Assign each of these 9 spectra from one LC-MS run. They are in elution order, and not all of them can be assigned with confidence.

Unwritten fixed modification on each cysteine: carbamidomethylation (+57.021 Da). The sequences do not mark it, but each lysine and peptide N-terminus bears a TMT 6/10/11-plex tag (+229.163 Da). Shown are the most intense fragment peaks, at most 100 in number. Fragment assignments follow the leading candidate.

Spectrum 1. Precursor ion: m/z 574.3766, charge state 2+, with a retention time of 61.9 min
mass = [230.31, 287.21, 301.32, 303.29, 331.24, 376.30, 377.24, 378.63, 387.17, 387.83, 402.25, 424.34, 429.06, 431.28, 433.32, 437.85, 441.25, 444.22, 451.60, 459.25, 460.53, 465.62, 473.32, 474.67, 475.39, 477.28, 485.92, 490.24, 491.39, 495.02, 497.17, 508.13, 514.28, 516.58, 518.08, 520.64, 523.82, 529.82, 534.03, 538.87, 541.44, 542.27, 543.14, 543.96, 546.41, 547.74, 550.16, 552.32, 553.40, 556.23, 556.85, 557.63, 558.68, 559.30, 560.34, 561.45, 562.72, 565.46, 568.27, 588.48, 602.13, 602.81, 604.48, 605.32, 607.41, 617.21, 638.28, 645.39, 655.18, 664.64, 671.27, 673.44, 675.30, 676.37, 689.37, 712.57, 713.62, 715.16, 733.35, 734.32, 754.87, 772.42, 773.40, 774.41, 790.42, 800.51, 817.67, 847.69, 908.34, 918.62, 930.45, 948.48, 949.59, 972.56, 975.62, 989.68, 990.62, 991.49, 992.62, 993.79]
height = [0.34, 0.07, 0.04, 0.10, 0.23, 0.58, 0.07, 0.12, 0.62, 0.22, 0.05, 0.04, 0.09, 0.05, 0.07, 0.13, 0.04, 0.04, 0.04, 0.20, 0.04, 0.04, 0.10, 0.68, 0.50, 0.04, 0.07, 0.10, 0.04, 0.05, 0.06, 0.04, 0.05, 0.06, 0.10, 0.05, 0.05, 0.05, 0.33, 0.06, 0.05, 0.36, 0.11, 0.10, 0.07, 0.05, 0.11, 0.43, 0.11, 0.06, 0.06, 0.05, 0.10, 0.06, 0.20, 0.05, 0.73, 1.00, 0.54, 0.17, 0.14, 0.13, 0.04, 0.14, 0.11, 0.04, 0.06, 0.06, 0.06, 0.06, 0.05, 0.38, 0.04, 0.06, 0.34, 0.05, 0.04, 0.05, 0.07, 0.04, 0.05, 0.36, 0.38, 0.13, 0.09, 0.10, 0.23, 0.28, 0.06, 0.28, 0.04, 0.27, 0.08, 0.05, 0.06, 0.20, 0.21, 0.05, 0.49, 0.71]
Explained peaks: y1 +K (376.30), y3 +LA (560.34), y4 +L (673.44), y6 +SS (847.69), b1 +A (301.32), b3 +SS (475.39), b4 +L (588.48), b6 +LA (772.42), y3-H2O (542.27), prec-H2O++ (565.46), y1 iso1 (377.24), y3-H2O iso1 (543.14), y3 iso1 (561.45)
Best match: ASSLLAK
Posterior probability: 65%

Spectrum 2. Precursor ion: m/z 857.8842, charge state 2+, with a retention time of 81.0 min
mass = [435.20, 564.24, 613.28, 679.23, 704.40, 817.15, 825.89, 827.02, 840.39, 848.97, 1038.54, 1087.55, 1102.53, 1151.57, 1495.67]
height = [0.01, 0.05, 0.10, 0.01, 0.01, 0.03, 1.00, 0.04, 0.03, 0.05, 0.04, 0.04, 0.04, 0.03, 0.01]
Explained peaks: y3 +MER (435.20), y4 +E (564.24), y5 +D (679.23), y8 +YM[+15.9949]L (1102.53), b4 (613.28), b8 (1151.57), prec-H2O++ (848.97)
Best match: GPNDYM[+15.9949]LDEMER
Posterior probability: 90%
Modifications: oxidation on M6
Protein's organism: Paratrimastix pyriformis

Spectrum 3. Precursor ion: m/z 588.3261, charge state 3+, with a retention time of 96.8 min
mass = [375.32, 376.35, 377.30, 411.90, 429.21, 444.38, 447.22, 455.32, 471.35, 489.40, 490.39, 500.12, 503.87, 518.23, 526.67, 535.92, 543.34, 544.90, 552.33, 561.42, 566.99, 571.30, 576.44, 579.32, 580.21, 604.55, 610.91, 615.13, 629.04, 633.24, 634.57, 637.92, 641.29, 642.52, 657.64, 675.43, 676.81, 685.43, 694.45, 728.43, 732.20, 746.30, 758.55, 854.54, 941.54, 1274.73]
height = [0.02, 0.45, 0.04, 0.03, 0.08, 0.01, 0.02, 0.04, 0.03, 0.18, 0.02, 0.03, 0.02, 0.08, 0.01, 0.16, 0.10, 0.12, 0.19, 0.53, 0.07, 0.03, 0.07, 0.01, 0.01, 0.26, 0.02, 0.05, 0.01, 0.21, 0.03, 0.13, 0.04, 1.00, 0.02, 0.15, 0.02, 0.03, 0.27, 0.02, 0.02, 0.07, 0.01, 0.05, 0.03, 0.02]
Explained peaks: y1 +K (376.35), y2 +L (489.40), y3 +D (604.55), y4 +A (675.43), y5++ +M[+15.9949] (411.90), y6++ +S (455.32), y8++ +PD (561.42), b3 +DVV (543.34), b4 +V (642.52), b6 +PD (854.54), b7 +S (941.54), b8++ +M[+15.9949] (544.90), b10 +AD (1274.73), b10++ (637.92), b11++ +L (694.45), y8-H2O++ (552.33), b8-H2O++ (535.92), b9-H2O++ (571.30), b11-H2O++ (685.43), y1 iso1 (377.30), y2 iso1 (490.39)
Best match: DVVVPDSM[+15.9949]ADLK
Posterior probability: 99%
Modifications: oxidation on M8
Protein's organism: Paratrimastix pyriformis

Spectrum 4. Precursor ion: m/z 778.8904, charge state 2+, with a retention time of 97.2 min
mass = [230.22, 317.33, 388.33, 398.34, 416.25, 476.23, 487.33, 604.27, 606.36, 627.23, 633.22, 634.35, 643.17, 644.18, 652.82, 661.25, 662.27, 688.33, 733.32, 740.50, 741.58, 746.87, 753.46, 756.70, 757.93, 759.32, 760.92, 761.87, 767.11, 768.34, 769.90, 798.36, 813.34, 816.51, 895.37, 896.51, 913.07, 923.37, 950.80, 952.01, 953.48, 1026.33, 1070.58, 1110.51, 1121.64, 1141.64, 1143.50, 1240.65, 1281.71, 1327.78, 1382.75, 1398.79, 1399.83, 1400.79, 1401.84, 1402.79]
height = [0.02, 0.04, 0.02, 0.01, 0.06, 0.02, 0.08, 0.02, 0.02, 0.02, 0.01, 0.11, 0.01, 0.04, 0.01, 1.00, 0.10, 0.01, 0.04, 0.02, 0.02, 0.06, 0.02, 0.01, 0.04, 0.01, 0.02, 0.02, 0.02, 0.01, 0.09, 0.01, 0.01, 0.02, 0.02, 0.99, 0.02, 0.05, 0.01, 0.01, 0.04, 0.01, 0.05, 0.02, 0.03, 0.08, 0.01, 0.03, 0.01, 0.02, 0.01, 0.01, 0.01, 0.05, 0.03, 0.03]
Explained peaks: y6 (661.25), y8 +FD (923.37), y9 +F (1070.58), y10 +A (1141.64), y11 +V (1240.65), b1 +S (317.33), b2 +V (416.25), b3 +A (487.33), b4 +F (634.35), b6 +FD (896.51), b7 +G (953.48), b9 +PA (1121.64), y6-NH3 (644.18), a4 (606.36), prec-H2O++ (769.90), y6 iso1 (662.27)
Best match: SVAFFDGPACTR
Posterior probability: 99%
Modifications: only the fixed ones
Protein's organism: Paratrimastix pyriformis

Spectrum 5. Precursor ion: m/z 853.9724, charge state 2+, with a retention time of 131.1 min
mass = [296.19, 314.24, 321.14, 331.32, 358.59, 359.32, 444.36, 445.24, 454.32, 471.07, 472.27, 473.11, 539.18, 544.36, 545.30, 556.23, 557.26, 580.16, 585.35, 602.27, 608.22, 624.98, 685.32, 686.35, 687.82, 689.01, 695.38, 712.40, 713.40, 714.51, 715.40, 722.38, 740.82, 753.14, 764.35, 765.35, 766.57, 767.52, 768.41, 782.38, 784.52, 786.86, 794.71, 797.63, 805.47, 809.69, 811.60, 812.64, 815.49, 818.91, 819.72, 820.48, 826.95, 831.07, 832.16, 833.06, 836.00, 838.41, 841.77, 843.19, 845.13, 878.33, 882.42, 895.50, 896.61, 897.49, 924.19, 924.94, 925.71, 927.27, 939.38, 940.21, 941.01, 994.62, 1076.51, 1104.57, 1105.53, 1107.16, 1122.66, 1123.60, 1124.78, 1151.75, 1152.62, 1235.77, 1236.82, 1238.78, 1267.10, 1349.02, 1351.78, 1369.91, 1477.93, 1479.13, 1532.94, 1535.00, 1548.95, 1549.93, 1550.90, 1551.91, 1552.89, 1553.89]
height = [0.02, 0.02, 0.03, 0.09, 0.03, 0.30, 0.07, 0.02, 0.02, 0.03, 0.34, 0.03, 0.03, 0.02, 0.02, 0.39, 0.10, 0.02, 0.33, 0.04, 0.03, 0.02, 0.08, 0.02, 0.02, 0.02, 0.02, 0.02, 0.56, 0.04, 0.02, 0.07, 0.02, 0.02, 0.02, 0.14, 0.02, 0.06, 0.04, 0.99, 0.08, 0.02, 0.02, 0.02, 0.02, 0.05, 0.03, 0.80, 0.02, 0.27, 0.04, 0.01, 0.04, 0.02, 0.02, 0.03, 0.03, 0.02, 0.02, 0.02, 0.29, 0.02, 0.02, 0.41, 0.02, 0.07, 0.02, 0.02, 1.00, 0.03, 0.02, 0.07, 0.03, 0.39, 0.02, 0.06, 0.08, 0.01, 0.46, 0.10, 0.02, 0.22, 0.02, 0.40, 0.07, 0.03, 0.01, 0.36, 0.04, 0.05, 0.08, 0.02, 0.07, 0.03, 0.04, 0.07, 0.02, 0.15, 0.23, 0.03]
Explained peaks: y4 (556.23), y5 +E (685.32), y6 +P (782.38), y7 +I (895.50), y8 +V (994.62), y9 +Q (1122.66), y10 +L (1235.77), y11 +L (1349.02), b1 +E (359.32), b2 +L (472.27), b3 +L (585.35), b4 +Q (713.40), b5 +V (812.64), b6 +I (925.71), b8 +PE (1151.75), b9 +S (1238.78), b10 +M (1369.91), b11 +Y (1532.94), y2-NH3 (321.14), y6-NH3 (765.35), y9-H2O (1104.57), y9-NH3 (1105.53), b4-H2O (695.38), b10-H2O (1351.78), a1 (331.32), a2 (444.36), a5 (784.52), prec-H2O++ (845.13), b2 iso1 (473.11), y4 iso1 (557.26), y5 iso1 (686.35), b4 iso1 (714.51), y7 iso1 (896.61), y9 iso1 (1123.60), b8 iso1 (1152.62), y10 iso1 (1236.82)
Best match: ELLQVIPESMYR
Posterior probability: 99%
Modifications: only the fixed ones
Protein's organism: Paratrimastix pyriformis

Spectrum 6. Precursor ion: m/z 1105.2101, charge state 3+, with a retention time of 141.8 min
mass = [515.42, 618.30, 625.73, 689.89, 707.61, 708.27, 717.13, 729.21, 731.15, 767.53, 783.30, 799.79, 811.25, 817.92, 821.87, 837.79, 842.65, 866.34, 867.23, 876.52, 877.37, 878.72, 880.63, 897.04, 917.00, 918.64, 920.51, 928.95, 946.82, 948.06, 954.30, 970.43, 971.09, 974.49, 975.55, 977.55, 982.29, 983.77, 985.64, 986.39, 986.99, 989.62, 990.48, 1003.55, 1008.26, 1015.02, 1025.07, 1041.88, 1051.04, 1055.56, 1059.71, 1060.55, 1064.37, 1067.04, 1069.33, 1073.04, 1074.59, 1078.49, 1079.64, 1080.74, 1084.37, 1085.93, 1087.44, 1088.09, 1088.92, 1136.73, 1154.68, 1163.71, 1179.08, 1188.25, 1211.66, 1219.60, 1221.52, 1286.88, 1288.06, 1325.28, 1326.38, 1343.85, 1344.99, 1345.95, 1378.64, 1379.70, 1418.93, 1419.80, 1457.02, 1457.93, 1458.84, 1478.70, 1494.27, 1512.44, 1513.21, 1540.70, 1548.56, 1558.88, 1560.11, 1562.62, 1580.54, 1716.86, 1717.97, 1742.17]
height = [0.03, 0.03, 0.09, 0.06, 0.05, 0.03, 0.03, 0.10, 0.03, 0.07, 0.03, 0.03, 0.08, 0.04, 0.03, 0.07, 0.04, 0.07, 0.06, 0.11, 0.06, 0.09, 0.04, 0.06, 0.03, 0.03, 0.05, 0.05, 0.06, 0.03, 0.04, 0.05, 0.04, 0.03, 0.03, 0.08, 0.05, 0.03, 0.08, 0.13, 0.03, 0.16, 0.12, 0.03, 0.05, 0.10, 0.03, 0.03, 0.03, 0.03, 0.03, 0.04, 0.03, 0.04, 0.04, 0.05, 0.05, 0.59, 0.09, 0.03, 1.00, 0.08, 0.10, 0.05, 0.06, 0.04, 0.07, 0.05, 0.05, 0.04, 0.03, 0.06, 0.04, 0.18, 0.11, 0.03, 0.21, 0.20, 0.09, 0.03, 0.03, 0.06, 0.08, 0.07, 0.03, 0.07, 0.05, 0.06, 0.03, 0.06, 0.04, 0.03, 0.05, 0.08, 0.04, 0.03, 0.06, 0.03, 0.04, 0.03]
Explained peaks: y7 (876.52), y8 +L (989.62), y11 +PTV (1286.88), y12 +G (1343.85), y13 +N (1457.93), y14 +T (1558.88), y16 +SA (1716.86), b2 +ER (515.42), b7++ (625.73), b12++ (878.72), b13++ +T (928.95), b14++ +N (986.39), b19++ (1219.60), y7 iso1 (877.37), y8 iso1 (990.48), y11 iso1 (1288.06), y12 iso1 (1344.99), y13 iso1 (1458.84), y16 iso1 (1717.97)
Best match: ERYPWCEM[+15.9949]AESATNGPTVLFLQELAR
Posterior probability: 99%
Modifications: oxidation on M8
Protein's organism: Paratrimastix pyriformis

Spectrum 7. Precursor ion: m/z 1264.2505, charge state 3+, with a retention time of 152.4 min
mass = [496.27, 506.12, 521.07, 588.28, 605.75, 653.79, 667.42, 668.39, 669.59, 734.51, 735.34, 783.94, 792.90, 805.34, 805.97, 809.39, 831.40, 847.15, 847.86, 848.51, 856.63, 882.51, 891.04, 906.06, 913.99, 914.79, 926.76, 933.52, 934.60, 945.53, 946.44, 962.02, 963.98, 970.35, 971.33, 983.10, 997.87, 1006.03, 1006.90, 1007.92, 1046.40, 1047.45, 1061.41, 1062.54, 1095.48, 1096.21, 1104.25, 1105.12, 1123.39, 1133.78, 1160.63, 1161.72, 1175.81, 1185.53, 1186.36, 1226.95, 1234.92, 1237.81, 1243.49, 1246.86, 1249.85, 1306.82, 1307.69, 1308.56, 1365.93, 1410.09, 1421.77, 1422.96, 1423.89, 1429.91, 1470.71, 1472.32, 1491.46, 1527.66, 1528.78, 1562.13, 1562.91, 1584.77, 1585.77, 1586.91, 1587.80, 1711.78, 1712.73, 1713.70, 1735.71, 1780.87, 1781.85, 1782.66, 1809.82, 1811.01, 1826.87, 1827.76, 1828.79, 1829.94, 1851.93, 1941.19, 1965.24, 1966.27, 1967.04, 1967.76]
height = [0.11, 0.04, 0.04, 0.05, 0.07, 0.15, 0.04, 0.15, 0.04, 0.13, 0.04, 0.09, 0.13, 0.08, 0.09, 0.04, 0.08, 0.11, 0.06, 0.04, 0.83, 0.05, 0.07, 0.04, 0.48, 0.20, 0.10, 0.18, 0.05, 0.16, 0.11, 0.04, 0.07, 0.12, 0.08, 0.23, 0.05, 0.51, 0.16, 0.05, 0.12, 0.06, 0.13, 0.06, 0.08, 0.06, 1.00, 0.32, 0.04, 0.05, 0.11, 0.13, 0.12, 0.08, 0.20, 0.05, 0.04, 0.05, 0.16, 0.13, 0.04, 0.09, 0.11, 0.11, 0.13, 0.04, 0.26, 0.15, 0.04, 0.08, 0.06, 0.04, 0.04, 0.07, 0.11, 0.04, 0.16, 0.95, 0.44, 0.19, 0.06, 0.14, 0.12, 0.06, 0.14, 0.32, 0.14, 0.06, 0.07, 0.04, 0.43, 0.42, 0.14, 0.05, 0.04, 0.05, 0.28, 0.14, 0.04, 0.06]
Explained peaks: y5 (668.39), y6 +Y (831.40), y7 +N (945.53), y9 +NT (1160.63), y10 +M[+15.9949] (1307.69), y11 +Y (1470.71), y12 +G (1527.66), y14 +PS (1711.78), y14++ (856.63), y15 +D (1826.87), y15++ (913.99), y16++ +I (970.35), y17++ +A (1006.03), y19++ +PV (1104.25), y20++ +Y (1185.53), y21++ +D (1243.49), y23++ +NM (1365.93), y25++ +GA (1429.91), b4 (734.51), b5 +A (805.34), b6 +Q (933.52), b10 (1306.82), b11 +D (1421.77), b12 +Y (1584.77), b12++ (792.90), b14 +PV (1780.87), b15 +A (1851.93), b15++ (926.76), b16++ +I (983.10), b29++ (1735.71), y15-NH3 (1809.82), b4 iso1 (735.34), b6 iso1 (934.60), y7 iso1 (946.44), b11 iso1 (1422.96), b12 iso1 (1585.77), y14 iso1 (1712.73), b14 iso1 (1781.85), y15-NH3 iso1 (1811.01), y15 iso1 (1827.76)
Best match: EFVEAQGANMDYPVAIDPSGYM[+15.9949]NTNYFQAFR
Posterior probability: 99%
Modifications: oxidation on M22
Protein's organism: Paratrimastix pyriformis

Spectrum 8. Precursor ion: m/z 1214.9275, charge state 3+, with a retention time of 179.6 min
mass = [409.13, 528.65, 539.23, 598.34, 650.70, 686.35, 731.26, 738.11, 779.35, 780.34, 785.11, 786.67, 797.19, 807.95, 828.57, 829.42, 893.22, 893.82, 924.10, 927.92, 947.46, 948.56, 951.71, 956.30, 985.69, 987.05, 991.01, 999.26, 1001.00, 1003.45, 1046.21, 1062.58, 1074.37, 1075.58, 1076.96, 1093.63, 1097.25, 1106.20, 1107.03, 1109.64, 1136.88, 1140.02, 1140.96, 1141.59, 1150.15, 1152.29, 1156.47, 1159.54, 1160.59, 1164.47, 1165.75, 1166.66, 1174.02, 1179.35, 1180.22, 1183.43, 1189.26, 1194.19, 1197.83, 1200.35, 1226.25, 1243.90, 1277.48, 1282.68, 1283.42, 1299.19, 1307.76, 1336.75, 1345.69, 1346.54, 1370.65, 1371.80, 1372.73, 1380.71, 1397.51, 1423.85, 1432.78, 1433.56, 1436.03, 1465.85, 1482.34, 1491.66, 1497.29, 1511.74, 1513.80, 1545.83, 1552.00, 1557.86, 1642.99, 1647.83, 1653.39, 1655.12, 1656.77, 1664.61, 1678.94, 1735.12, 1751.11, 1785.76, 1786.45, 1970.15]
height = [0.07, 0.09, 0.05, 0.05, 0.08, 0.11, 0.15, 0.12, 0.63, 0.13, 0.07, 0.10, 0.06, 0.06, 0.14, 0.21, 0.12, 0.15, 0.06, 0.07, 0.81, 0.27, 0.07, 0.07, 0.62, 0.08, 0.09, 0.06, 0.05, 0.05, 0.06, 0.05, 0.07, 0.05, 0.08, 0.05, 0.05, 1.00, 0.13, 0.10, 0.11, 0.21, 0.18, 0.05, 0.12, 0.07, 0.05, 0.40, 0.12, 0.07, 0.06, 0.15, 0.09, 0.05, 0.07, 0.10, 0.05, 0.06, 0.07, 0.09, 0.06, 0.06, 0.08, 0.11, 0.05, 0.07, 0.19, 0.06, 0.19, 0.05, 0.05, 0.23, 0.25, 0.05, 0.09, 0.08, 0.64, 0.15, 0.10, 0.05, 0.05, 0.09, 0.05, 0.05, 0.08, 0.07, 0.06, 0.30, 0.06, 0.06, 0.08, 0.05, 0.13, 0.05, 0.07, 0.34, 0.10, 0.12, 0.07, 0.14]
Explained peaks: y3 +AYR (409.13), y7 (779.35), y9 +PA (947.46), y10 +D (1062.58), y11 +P (1159.54), y13 +EG (1345.69), y15 +LS (1545.83), y21++ (1136.88), b5 (731.26), b6 +P (828.57), b11 (1371.80), b11++ (686.35), b13 +WV (1656.77), b14 +E (1785.76), b16 +LA (1970.15), b16++ (985.69), b18++ +QL (1106.20), b24++ (1397.51), b30++ (1653.39), b31++ +Y (1735.12), y11-H2O (1141.59), b4-H2O (598.34), b18-H2O++ (1097.25), b25-H2O++ (1423.85), y14 or b25++ (1432.78), b12 or y29++ (1557.86), y7 iso1 (780.34), y9 iso1 (948.56), y11 iso1 (1160.59), y13 iso1 (1346.54)
Best match: VAESDPEDLDAWVELAQLSEGPDPAGALEAYR
Posterior probability: 99%
Modifications: only the fixed ones
Protein's organism: Paratrimastix pyriformis

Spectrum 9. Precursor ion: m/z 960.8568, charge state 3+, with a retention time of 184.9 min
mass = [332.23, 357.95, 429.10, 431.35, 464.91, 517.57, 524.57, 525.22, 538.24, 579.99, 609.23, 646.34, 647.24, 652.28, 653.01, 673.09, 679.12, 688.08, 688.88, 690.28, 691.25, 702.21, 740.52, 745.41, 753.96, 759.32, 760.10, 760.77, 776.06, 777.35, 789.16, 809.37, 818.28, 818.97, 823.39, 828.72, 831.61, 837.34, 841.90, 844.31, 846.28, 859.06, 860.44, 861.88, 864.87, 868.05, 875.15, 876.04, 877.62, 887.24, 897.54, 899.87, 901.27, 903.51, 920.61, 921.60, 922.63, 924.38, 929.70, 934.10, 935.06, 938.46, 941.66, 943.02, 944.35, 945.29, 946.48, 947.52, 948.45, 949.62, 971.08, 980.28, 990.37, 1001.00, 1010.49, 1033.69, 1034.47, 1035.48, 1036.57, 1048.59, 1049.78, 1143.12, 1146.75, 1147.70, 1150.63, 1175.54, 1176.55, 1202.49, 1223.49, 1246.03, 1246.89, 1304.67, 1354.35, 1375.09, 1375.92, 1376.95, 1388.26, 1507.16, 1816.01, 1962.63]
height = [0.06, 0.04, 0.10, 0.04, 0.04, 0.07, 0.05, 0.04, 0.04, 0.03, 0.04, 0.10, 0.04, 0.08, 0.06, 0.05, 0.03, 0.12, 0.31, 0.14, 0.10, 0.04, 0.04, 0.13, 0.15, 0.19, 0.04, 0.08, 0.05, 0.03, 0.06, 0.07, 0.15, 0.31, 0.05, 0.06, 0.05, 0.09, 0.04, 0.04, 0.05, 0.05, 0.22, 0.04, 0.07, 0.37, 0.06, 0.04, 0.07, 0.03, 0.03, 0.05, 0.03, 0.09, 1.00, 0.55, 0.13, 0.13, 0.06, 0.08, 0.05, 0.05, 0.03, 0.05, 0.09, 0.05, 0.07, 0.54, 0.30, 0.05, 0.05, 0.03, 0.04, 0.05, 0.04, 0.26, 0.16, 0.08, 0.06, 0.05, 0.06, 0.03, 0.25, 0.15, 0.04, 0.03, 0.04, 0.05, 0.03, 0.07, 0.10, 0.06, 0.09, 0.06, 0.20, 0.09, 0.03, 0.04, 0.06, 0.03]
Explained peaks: y8 (920.61), y9 +L (1033.69), y10 +I (1146.75), y12++ +EV (688.08), y14++ +AM (789.16), b2 +NS (431.35), b4 +TN (646.34), b5 +I (759.32), b6 +T (860.44), b7 +S (947.52), b9 +PM (1175.54), b10 +E (1304.67), b13++ +AME (818.28), b14++ +V (868.05), b15++ +I (924.38), y8-NH3 (903.51), b13-H2O++ (809.37), b4 iso1 (647.24), y8 iso1 (921.60), b7 iso1 (948.45), y10 iso1 (1147.70)
Best match: NSTNITSPMEAMEVILPTIAHLIR
Posterior probability: 99%
Modifications: only the fixed ones
Protein's organism: Paratrimastix pyriformis

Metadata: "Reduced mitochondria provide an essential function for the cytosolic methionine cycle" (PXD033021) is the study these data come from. Organism of origin: Paratrimastix pyriformis. Experimental condition: material: cells; tmt channels: differential centrifugation subcellular fractions (LOPIT). Digestion: trypsin. Measured on Orbitrap Fusion (CID). MS2 resolution: low (0.5 m/z tolerance).